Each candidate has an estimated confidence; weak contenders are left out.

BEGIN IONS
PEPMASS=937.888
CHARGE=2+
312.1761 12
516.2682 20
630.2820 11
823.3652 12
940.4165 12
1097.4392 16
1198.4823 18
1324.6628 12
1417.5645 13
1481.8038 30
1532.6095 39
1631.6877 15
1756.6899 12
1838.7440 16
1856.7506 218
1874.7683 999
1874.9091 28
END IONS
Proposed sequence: ENVNGYTNC[Carbamidomethyl]C[Carbamidomethyl]FGFHR
Estimated confidence: good
Other candidates: none
Modified residues: carbamidomethylation on C9 and carbamidomethylation on C10
Molecular formula: C79H111N25O25S2
Theoretical neutral mass: 1873.7624 Da
Share of listed intensity explained: 76%
Backbone bonds with an ion: 7 of 14
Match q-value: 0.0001
Protein: Asparagine synthetase [glutamine-hydrolyzing] (Asns, Q61024)
Observed mass: 1873.761 Da
Order not shown by the fragments: E1-N2, N4-Y6, N8-C9, C10-F11, G12-F13, H14-R15
Peak identities: parent (1874.7683), y12 (1532.6095), y4 (516.2682), y9 (1198.4823), y8 (1097.4392), y13 (1631.6877), y2 (312.1761), y6 (823.3652)

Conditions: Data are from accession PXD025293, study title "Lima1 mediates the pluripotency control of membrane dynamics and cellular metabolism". The sample derives from Mus musculus. The study examines the role of Lima1 in mouse embryos and pluripotent stem cells, including its control by the naive pluripotency circuit and its function in membrane blebbing and mitochondrial energetics. This proteomics dataset identifies potential Lima1 interactors by proximity-dependent biotinylation followed by enrichment of biotinylated peptides. The sample: treatment: proximity-dependent biotinylation of Lima1 interactors; extract: anti-biotin antibody enrichment of biotinylated peptides. The enzyme used for digestion was trypsin. For these measurements the instrument was timsTOF Pro. Charge deconvolution was applied to those fragments whose charge was readable.